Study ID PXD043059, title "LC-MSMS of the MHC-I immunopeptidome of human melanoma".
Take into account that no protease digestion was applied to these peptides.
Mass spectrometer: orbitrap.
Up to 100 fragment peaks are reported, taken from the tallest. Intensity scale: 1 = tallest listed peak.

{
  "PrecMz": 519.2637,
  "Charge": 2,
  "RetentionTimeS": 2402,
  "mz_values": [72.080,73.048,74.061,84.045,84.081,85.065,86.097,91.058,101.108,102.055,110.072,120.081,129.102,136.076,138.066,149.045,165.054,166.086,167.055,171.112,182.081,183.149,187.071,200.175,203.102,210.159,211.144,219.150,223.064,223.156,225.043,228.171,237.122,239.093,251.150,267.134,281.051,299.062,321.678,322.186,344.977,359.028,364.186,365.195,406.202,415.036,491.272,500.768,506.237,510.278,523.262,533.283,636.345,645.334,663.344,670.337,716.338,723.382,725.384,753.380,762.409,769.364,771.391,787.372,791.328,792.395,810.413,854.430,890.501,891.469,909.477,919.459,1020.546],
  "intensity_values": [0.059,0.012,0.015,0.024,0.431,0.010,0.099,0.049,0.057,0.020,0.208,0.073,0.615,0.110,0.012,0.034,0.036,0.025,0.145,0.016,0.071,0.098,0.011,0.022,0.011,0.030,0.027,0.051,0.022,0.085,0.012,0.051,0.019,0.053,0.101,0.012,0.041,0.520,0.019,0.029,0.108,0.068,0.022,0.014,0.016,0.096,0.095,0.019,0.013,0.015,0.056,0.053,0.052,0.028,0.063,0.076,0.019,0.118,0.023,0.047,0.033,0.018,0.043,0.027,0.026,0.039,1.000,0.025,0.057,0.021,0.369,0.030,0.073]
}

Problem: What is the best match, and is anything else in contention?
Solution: HLAPNHTTF (prob. 99%)

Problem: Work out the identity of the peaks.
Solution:
110.07	Imm-H
251.15	b2+
86.10	Imm-L/I
223.16	a2+
670.34	b6+
120.08	Imm-F
533.28	b5+
753.38	b7-H2O+
771.39	b7+
322.19	b3+
787.37	y7+
854.43	b8-H2O+
166.09	y1+
716.34	y6+
769.36	y7-H2O+
74.06	Imm-T
267.13	y2+
Further peaks fit a co-eluting peptide: KVSSINSRF [z=2] - b2+ 228.17, y4+ 523.26, y5+ 636.35, y6+ 723.38, y7+ 810.41, y8+ 909.48